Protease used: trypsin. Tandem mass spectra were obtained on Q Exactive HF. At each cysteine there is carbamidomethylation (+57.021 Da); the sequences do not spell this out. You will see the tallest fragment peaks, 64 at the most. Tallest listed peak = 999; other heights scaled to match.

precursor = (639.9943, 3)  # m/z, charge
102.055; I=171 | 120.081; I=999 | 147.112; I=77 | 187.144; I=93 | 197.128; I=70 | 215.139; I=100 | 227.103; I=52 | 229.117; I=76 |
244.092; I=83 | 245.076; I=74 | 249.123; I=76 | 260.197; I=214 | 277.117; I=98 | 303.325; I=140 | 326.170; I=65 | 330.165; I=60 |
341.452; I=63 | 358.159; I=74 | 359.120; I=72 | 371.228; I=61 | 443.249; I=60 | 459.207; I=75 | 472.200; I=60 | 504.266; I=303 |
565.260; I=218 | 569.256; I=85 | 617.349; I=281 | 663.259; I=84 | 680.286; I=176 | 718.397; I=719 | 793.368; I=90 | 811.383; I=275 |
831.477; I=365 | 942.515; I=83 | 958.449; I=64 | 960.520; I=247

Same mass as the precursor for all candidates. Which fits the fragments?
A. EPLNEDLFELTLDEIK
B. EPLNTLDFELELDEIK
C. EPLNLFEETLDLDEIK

EPLNEDLFELTLDEIK, choice A. Matched b and y ions stand at 10 for A, 5 for B and 5 for C.

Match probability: 0.99
Peak identities:
102.055 → a1
120.081 → imm. F
147.112 → y1
187.144 → internal LT-CO
197.128 → internal LT-H2O
215.139 → internal LT
227.103 → b2
229.117 → internal DL
244.092 → internal NE
245.076 → internal ED
249.123 → internal FE-CO
260.197 → y2
277.117 → internal FE
330.165 → internal TLD
358.159 → internal EDL
359.120 → internal NED
371.228 → y3-H2O
443.249 → internal LTLD
459.207 → internal TLDE
472.200 → internal LNED
504.266 → y4
565.260 → b5-H2O
569.256 → internal PLNED
617.349 → y5
680.286 → b6-H2O
718.397 → y6
793.368 → b7-H2O
811.383 → b7
831.477 → y7
942.515 → y8-H2O
958.449 → b8
960.520 → y8